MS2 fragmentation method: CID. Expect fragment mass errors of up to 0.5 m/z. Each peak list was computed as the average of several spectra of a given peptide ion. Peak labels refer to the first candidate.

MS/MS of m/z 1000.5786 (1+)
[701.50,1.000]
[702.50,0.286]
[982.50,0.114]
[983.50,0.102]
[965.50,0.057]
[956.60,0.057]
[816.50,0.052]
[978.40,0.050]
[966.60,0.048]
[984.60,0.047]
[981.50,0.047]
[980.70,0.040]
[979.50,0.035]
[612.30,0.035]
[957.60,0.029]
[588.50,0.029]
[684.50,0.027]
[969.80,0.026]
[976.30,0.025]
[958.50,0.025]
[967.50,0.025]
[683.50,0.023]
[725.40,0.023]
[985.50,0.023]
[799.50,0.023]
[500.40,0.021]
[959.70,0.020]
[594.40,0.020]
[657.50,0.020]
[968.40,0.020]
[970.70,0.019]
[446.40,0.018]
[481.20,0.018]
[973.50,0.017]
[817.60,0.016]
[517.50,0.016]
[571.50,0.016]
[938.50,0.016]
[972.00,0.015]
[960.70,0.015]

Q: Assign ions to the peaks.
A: 701.50 [y7] | 702.50 [y7 iso1] | 982.50 [precursor-H2O]

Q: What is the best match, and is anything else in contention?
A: ALDIAAGITR, near certain, 99%